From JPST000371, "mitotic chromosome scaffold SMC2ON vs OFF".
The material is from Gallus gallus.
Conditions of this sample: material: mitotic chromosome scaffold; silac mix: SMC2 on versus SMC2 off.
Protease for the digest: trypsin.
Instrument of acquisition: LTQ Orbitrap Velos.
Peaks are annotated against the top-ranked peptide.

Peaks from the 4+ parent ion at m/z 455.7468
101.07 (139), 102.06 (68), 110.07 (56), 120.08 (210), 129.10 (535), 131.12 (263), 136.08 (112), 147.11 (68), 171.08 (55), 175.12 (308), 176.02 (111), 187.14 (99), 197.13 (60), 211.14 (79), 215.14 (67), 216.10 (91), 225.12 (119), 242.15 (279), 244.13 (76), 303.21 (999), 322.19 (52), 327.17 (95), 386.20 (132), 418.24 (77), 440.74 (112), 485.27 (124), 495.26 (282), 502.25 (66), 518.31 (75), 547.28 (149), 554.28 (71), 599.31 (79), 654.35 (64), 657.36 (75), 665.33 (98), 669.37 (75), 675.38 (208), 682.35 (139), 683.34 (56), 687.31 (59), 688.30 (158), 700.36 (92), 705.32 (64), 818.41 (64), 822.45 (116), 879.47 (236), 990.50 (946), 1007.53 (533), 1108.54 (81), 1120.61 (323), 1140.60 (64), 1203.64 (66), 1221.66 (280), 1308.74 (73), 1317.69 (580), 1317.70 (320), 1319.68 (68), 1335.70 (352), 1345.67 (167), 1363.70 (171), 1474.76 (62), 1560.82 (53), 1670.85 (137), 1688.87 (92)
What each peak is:
175.12	y1
303.21	y2
418.24	y3
547.28	y4
675.38	y5
822.45	y6
879.47	y7
1007.53	y8
1120.61	y9
1221.66	y10
1335.70	y11
242.15	b2
386.20	b4
485.27	b5
599.31	b6
700.36	b7
990.50	y8-NH3
495.26	y8-H2O²⁺
1203.64	y10-H2O
1317.69	y11-H2O
1474.76	y13-NH3
1560.82	y14-H2O
1688.87	y15-H2O
225.12	b2-NH3
682.35	b7-H2O
683.34	b7-NH3
187.14	internal-TL-CO
197.13	internal-TL-H2O
215.14	internal-TL
216.10	internal-QS
244.13	internal-DK
101.07	imm(Q)
102.06	imm(E)
120.08	imm(F)
Peptide candidates:
* LQSGVNTLQGFKEDKR (99%)
Modified residues: none; Elemental formula: C78H130N24O26; Calculated monoisotopic mass: 1818.9588 Da; Mass error: -0.4 ppm; Matched intensity: 68%; Bond coverage: 13 of 15; Organism: Gallus gallus; Observed mass: 1818.958 Da; Residues the ladder does not order: L1-Q2, S3-G4